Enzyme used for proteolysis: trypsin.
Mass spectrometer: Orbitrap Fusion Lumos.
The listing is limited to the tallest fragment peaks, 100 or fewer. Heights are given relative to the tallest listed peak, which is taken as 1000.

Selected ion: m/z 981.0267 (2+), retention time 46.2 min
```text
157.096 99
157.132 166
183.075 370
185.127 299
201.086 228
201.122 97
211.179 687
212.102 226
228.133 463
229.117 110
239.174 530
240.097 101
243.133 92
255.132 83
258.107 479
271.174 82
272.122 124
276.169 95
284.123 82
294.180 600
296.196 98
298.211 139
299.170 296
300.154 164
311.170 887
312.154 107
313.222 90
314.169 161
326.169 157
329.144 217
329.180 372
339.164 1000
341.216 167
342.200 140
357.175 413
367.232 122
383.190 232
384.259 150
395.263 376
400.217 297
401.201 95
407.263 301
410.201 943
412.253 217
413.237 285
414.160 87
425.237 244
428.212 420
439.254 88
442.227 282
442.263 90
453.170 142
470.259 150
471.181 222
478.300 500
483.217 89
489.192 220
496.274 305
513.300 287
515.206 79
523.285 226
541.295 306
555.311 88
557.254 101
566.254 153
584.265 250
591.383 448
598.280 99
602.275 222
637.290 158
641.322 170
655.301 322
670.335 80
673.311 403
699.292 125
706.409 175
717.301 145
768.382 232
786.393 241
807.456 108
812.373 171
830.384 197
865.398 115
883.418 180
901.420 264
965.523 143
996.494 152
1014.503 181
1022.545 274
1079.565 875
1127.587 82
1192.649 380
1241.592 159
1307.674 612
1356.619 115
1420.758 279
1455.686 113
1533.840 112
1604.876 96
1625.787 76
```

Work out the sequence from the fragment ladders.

At charge 2+, a precursor m/z of 981.0267 gives a neutral mass of 1960.039 Da.

y series, read from the C-terminus, beginning at water plus a proton (19.018):
y2 294.180: +275.162 = a gap (could be F + K, in either order)
y3 407.263: +113.083 = L/I
y4 478.300: +71.037 = A
y5 591.383: +113.083 = L/I
y6 706.409: +115.026 = D
y7 807.456: +101.047 = T
y9 965.523: +158.067 = a gap (could be A + S, or G + T, in either order)
y10 1022.545: +57.022 = G
y11 1079.565: +57.020 = G
y12 1192.649: +113.084 = L/I
y13 1307.674: +115.025 = D
y14 1420.758: +113.084 = L/I
y15 1533.840: +113.082 = L/I
y16 1604.876: +71.036 = A
Taking the last y ion from MH+ leaves 356.17 = a gap, left open

From a start of one proton (1.007), the b ions read from the N-terminal end:
b2 201.086: +200.079 = a gap (could be A + E, in either order)
b3 258.107: +57.021 = G
b4 357.175: +99.068 = V
b5 428.212: +71.037 = A
b6 541.295: +113.083 = L/I

These singly charged ions give only part of the sequence: [gap 200.079]GVALLDLGG[gap 158.067]TDLAL[gap 275.162]. I and L are not distinguished.

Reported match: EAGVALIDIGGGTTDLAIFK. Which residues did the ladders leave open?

EA weighs 200.080, for the gap of 200.079.
GT weighs 158.069, for the gap of 158.067.
FK weighs 275.163, for the gap of 275.162.
Total: 1960.052 Da calculated, 1960.039 Da from the precursor.

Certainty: very strong, 99%
Peaks accounted for:
* 294.180 = y2
* 407.263 = y3
* 478.300 = y4
* 591.383 = y5
* 706.409 = y6
* 807.456 = y7
* 965.523 = y9
* 1022.545 = y10
* 1079.565 = y11
* 1192.649 = y12
* 1307.674 = y13
* 1420.758 = y14
* 1533.840 = y15
* 1604.876 = y16
* 201.086 = b2
* 258.107 = b3
* 357.175 = b4
* 428.212 = b5
* 541.295 = b6
* 276.169 = y2-H2O
* 183.075 = b2-H2O
* 240.097 = b3-H2O
* 339.164 = b4-H2O
* 410.201 = b5-H2O
* 523.285 = b6-H2O
* 329.180 = a4
* 400.217 = a5
* 513.300 = a6
* 228.133 = internal AGV
* 298.211 = internal ALI
* 299.170 = internal AGVA
* 300.154 = internal DLA
* 341.216 = internal GVAL
* 342.200 = internal LID
* 401.201 = internal TDLA
* 413.237 = internal ALID